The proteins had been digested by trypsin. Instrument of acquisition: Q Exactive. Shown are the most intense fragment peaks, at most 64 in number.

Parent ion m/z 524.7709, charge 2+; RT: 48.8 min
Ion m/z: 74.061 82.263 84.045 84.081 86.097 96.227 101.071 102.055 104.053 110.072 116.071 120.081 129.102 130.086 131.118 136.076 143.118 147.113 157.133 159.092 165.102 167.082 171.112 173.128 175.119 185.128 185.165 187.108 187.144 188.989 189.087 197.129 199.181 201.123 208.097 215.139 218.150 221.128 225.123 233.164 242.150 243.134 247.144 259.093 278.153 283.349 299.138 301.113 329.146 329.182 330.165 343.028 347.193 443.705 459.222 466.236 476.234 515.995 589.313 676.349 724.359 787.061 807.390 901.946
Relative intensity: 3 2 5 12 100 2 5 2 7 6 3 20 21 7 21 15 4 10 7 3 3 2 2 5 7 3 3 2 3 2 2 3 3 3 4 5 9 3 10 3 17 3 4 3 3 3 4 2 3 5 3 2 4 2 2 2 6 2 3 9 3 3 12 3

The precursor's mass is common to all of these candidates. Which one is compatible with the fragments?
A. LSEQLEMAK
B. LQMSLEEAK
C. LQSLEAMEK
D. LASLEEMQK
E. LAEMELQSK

B; LQMSLEEAK. Matched b and y ions: 4 for A, 8 for B, 4 for C, 2 for D and 2 for E.

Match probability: 0.99
Ions assigned:
mz,ion
86.097,imm(L/I)
129.102,y(1)-H2O
242.150,b(2)
84.081,imm(K-NH3)
807.390,y(7)
225.123,b(2)-NH3
147.113,y(1)
676.349,y(6)
218.150,y(2)
130.086,y(1)-NH3
104.053,imm(M)
476.234,y(4)
215.139,internal LE-CO
84.045,imm(E-H2O)
101.071,imm(Q)
329.182,y(3)-H2O
347.193,y(3)
330.165,y(3)-NH3
201.123,y(2)-NH3
243.134,internal LE
259.093,internal EE
589.313,y(5)
102.055,imm(E)
459.222,y(8)-H2O(2+)